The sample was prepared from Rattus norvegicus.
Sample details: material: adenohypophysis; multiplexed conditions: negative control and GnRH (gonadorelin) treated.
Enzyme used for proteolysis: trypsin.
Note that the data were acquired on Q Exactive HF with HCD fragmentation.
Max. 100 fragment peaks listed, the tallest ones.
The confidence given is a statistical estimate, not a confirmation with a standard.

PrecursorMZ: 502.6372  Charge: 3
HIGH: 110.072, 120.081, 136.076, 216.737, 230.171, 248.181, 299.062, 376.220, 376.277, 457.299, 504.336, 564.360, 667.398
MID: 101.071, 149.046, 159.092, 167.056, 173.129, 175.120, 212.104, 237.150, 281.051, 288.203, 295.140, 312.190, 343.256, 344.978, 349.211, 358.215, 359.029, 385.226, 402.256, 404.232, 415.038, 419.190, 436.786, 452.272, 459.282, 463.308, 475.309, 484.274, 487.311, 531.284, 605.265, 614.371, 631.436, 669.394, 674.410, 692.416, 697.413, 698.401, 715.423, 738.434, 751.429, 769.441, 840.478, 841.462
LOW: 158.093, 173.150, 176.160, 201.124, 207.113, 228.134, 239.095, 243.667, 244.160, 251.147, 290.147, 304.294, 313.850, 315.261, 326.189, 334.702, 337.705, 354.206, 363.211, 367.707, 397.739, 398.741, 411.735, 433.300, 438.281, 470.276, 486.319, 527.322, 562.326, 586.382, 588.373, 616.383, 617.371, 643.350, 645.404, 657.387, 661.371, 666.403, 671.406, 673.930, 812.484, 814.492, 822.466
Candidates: {"[TMT6plex]-SSPITVQTSK[TMT6plex]": "99%"}
Calculated mass: 1504.8867 Da | Mass error: +2.1 ppm | Bonds covered: 7 of 9 | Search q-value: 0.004 | Protein: Integrator complex subunit 12 (Ints12, Q68FR3) | Protein positions: 126-135 | Observed mass: 1504.890 Da | Order taken from the database: S1-S2, P3-I4
Matched peaks: 376.277 = y1, 230.171 = cleaved tag, 564.360 = y3, 715.423 = b5, 463.308 = y2, 697.413 = b5-H2O, 614.371 = b4, 404.232 = b2, 692.416 = y4, 101.071 = immonium Q, 674.410 = y4-H2O, 337.705 = y4-H2O^2, 586.382 = a4, 814.492 = b6
Apparently also in the isolation window: [TMT6plex]-INPNTAYQK[TMT6plex]/3 at m/z 502.96, with 457.299 = b2, 504.336 = y2, 667.398 = y3, 738.434 = y4, 769.441 = b5, 840.478 = b6